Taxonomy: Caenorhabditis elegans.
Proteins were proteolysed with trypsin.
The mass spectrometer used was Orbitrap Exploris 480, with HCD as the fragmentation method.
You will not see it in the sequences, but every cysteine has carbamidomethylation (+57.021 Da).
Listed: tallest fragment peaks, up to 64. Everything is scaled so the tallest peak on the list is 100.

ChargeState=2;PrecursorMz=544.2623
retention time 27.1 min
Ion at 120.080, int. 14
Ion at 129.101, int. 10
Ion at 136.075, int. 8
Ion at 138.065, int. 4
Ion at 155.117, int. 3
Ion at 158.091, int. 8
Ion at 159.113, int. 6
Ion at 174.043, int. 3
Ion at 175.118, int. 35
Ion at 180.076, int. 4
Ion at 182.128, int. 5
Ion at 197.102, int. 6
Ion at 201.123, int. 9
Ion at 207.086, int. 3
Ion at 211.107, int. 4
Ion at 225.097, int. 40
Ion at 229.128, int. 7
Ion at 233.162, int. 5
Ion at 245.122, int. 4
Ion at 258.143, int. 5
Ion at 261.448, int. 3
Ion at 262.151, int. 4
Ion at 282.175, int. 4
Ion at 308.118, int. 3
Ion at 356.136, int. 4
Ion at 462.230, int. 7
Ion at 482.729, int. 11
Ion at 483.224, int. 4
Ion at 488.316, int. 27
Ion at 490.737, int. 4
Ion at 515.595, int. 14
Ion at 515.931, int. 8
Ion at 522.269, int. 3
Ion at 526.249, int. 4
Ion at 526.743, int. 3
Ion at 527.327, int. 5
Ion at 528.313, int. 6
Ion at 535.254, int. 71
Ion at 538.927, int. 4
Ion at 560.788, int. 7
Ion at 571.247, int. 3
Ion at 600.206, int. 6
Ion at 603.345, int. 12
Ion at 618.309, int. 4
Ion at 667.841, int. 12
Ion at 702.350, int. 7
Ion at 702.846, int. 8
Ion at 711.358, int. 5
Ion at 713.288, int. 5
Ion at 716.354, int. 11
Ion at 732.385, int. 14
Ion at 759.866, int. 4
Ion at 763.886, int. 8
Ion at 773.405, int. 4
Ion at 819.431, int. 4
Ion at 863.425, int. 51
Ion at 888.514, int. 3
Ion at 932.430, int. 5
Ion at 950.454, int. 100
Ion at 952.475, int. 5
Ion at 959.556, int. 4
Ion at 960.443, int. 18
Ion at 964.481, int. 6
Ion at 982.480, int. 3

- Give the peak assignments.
  158.091 = y1-NH3; 175.118 = y1; 197.102 = a2; 201.123 = internal-IS; 207.086 = b2-H2O; 225.097 = b2; 245.122 = y2-NH3; 262.151 = y2; 356.136 = b3; 488.316 = y4; 535.254 = prec-H2O^2; 600.206 = b5; 603.345 = y5; 713.288 = b6; 732.385 = y6; 863.425 = y7; 950.454 = y8

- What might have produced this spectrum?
  HSMEDLISR
Confidence in the match: high
Also possible: n/a

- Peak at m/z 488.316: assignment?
  m/z 488.316 corresponds to y4, i.e. the last 4 residues (LISR), charge 1+.

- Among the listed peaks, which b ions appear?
  b2, b3, b5 and b6.